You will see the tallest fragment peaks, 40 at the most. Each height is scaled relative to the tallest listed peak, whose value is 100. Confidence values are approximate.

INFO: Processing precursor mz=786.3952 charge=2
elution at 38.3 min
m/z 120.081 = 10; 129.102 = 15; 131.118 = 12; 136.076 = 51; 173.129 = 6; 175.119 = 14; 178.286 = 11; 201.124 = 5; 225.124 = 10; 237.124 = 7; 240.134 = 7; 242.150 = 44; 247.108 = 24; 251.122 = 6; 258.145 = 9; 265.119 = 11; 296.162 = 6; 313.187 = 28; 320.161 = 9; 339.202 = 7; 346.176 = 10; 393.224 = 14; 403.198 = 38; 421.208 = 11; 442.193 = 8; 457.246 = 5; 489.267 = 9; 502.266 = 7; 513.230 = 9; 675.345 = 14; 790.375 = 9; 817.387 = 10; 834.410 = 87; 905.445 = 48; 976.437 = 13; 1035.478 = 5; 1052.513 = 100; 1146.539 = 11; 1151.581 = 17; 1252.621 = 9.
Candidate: GVYTVFAPTNEAFR
Probability: 0.99
Precursor mass error: -1.4 ppm | Explained intensity: 71% | Source protein: Transforming growth factor-beta-induced protein ig-h3 (TGFBI, Q15582) | Position in protein: 535-548 | Neutral mass: 1570.776 Da | Specificity: one end was not made by the enzyme | Order taken from the database: G1-Y3, P8-E11, A12-F13
Peak assignments: [(1052.51, "y_9"), (834.41, "y_7"), (136.08, "Imm-Y"), (905.45, "y_8"), (403.20, "b_4-H2O"), (247.11, "int. YT-H2O"), (1151.58, "y_10"), (129.10, "a_2"), (393.22, "y_3"), (175.12, "y_1"), (265.12, "int. YT"), (421.21, "b_4"), (817.39, "y_7-NH3"), (120.08, "Imm-F"), (513.23, "int. PTNEA"), (320.16, "b_3"), (1252.62, "y_11"), (442.19, "int. PTNE"), (502.27, "b_5-H2O"), (237.12, "int. YT-CO"), (173.13, "int. TV-CO"), (1035.48, "y_9-NH3"), (201.12, "int. TV")]

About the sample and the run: Source species: Homo sapiens. The sample: material: conditioned medium; strain: follower subpopulation. Proteins were proteolysed with trypsin. Instrument and fragmentation method: Thermo Orbitrap Fusion Lumos Tribrid, HCD.